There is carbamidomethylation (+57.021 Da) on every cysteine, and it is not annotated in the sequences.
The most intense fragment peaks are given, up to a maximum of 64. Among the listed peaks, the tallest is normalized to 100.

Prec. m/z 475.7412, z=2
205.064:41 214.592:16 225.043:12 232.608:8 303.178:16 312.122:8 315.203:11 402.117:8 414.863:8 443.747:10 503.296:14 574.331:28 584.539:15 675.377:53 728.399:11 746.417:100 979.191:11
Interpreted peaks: 303.178 y(2) | 503.296 y(3) | 574.331 y(4) | 675.377 y(5) | 746.417 y(6) | 205.064 b(2) | 728.399 y(6)-H2O
Potential peptides:
1) GM[Oxidation]ATAK[Lactyl]QR	fairly high, 90%
Modified residues: oxidation on M2 and lactylation on K6
Mass error: +2.9 ppm
Cleavages seen: 5 of 7
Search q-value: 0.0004

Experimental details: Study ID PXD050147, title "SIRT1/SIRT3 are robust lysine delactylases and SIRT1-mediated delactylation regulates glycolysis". Biological source: Homo sapiens. Recorded for this sample: strain: HepG2; material: cells; health: hepatoblastoma; genotype: SIRT1 knockout; extract: lysine lactylation peptide enrichment (pan anti-Kla). Proteins were digested with trypsin. How were the spectra acquired? On Q Exactive HF, using HCD.